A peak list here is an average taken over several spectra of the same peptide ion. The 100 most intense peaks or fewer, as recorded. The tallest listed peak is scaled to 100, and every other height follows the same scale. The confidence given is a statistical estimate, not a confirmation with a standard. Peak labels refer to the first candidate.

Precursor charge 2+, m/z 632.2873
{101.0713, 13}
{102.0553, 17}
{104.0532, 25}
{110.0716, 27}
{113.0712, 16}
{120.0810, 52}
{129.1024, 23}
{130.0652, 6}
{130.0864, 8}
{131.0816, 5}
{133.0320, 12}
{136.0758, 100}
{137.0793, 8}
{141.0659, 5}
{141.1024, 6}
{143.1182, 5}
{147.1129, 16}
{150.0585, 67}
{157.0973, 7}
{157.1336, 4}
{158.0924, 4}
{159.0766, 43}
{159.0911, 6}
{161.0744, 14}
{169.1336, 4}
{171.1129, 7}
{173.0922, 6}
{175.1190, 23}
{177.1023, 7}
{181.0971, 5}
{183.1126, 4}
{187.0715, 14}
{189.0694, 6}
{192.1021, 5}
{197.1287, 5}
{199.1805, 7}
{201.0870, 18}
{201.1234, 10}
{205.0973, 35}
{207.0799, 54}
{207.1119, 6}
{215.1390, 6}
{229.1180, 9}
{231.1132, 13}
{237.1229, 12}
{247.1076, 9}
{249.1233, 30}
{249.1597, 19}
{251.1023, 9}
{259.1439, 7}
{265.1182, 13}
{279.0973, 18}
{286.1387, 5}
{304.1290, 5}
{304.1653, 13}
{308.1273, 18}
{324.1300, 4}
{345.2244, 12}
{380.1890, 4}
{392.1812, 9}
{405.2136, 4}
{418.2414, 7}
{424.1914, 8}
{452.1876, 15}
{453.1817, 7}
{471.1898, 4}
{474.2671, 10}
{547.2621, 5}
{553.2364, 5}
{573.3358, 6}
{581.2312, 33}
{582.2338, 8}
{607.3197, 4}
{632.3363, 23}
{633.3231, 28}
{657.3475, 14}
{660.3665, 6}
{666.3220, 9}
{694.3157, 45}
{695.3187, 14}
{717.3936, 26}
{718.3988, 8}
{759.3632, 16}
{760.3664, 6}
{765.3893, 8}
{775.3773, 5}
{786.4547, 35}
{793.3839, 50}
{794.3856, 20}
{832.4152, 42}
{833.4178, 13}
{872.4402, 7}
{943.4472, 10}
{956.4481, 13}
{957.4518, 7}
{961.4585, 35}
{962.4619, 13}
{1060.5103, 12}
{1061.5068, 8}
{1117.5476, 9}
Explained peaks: 150.06 y(1) | 207.08 y(2) | 308.13 y(3) | 471.19 y(4) | 187.07 b(2) | 452.19 b(5) | 581.23 b(6) | 694.32 b(7) | 793.38 b(8) | 956.45 b(9) | 189.07 y(2)-18 | 453.18 y(4)-18 | 775.38 b(8)-18 | 159.08 a(2) | 424.19 a(5) | 553.24 a(6) | 666.32 a(7) | 765.39 a(8) | 324.13 int GHE | 380.19 int HEL | 102.06 imm. E | 104.05 imm. M | 110.07 imm. H | 136.08 imm. Y | 137.08 imm. Y 13C | 582.23 b(6) 13C | 695.32 b(7) 13C | 794.39 b(8) 13C | 957.45 b(9) 13C
Assignment: DAAGHELVYTGM, probability 99%
Monoisotopic mass: 1262.5601 Da
Intensity explained: 42%
Backbone bonds with an ion: 8 of 11
Taxon: Escherichia coli
Residues whose order the peaks leave open: D1-A2, A3-H5

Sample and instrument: Source organism: Escherichia coli. The data were collected using HCD fragmentation.